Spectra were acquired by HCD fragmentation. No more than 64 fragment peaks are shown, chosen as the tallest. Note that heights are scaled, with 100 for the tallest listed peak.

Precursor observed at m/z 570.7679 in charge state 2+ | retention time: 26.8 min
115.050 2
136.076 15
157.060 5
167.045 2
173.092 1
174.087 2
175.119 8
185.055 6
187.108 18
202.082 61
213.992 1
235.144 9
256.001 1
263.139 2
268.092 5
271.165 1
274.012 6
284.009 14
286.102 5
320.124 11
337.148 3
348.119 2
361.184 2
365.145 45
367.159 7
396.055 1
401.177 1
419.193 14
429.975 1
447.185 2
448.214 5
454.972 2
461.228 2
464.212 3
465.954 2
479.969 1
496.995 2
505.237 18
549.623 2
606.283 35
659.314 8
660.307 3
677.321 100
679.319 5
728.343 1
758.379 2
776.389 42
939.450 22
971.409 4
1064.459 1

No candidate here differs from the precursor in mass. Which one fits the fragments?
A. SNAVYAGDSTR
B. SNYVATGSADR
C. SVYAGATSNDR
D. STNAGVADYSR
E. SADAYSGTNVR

B
b and y ions matched to peaks: 4 for A, 11 for B, 2 for C, 1 for D and 1 for E.

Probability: 99%
Identified fragments: {"136.076": "immonium Y", "173.092": "int(AT)", "174.087": "a2", "175.119": "y1", "185.055": "b2-NH3", "202.082": "b2", "235.144": "int(YV-CO)", "263.139": "int(YV)", "337.148": "a3", "348.119": "b3-NH3", "361.184": "y3", "365.145": "b3", "447.185": "b4-NH3", "448.214": "y4", "461.228": "y9-H2O++", "464.212": "b4", "505.237": "y5", "606.283": "y6", "659.314": "y7-H2O", "677.321": "y7", "758.379": "y8-H2O", "776.389": "y8", "939.450": "y9"}